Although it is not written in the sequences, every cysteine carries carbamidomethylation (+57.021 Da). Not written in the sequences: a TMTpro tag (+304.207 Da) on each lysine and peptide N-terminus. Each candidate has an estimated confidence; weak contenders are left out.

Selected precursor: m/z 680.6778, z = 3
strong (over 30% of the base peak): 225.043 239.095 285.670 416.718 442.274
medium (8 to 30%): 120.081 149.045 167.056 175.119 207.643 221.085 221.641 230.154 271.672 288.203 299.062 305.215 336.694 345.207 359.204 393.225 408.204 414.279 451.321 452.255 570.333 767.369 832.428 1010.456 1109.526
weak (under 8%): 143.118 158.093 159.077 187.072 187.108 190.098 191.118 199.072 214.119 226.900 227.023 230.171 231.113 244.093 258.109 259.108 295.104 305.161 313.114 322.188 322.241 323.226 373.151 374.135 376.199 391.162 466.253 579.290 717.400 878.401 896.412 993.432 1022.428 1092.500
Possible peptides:
#1 HQFDVVNESTGEAFR - 99%
Modifications: only the fixed ones
Elemental formula: C83[13C]7H135N23[15N]2O29
Monoisotopic mass: 2039.0033 Da
Intensity explained: 61%
Protein's organism: Rattus norvegicus
Measured neutral mass: 2039.012 Da
Matched peaks:
120.081: imm. F
158.093: y1-NH3
159.077: internal TG
175.119: y1
187.072: internal GE
214.119: internal VN
221.641: b1²⁺
244.093: internal NE
258.109: internal GEA
285.670: b2²⁺
305.161: y2-NH3
305.215: cleaved tag
322.188: y2
359.204: b3²⁺
376.199: y3-NH3
391.162: internal QFD
393.225: y3
408.204: b4-NH3²⁺
414.279: a1
416.718: b4²⁺
442.274: b1
466.253: b5²⁺
570.333: b2
579.290: y5
717.400: b3
767.369: y7
832.428: b4
878.401: y8-H2O
896.412: y8
993.432: y9-NH3
1010.456: y9
1092.500: y10-NH3
1109.526: y10

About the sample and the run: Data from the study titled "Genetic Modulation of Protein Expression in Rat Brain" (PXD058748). The sample is from Rattus norvegicus. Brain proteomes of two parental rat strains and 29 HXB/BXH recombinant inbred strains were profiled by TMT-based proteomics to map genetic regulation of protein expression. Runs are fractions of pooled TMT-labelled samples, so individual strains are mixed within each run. The sample: material: whole brain. Cleavage enzyme: trypsin. Fragmentation: HCD; instrument: Orbitrap Fusion.